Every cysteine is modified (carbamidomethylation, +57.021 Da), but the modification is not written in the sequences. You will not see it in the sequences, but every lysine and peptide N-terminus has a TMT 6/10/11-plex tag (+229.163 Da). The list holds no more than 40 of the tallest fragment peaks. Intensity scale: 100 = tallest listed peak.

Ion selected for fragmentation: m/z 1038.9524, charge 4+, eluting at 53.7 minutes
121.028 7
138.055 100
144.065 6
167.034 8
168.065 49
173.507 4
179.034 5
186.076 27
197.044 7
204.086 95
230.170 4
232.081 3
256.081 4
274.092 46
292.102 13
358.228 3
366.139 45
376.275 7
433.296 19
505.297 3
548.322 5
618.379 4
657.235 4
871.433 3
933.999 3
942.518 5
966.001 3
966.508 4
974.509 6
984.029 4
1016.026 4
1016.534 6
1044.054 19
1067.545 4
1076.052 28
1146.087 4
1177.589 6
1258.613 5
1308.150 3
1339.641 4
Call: GAFISN[+2204.7724]FSM[+15.9949]TVDGK
ID confidence: very likely
Elemental formula: C165[13C]8H276N24[15N]2O87S
Share of listed intensity explained: 83%
Backbone bonds with an ion: 6 of 13
Protein: Inter-alpha-trypsin inhibitor heavy chain H2 (ITIH2, P19823)
Protein positions: 113-126
Organism: Homo sapiens
Stretches of unproven order: G1-A2, S5-V11
Fragment assignments: 376.275: y1; 433.296: y2; 548.322: y3; 358.228: b2; 505.297: b3; 618.379: b4; 138.055: oxonium HexNAc fragment; 144.065: oxonium HexNAc fragment; 168.065: oxonium HexNAc-2H2O; 186.076: oxonium HexNAc-H2O; 204.086: oxonium HexNAc; 274.092: oxonium NeuAc-H2O; 292.102: oxonium NeuAc; 366.139: oxonium HexHexNAc; 657.235: oxonium HexHexNAcNeuAc; 974.509: Y0²⁺; 1076.052: Y1²⁺; 1177.589: Y2²⁺; 1258.613: Y3²⁺; 1339.641: Y4²⁺; 230.170: intact tag

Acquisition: The sample under study is from Homo sapiens. Sample conditions: material: pituitary tumour tissue; clinical group: non-functioning pituitary tumour; extract: TiO2 phosphopeptide enrichment; tmt channels: non-invasive/non-recurrent (126), invasive (127, 129), recurrent (130); fraction: bRPLC fraction 12. For digestion, trypsin was used. Instrument: LTQ Orbitrap; fragmentation: HCD.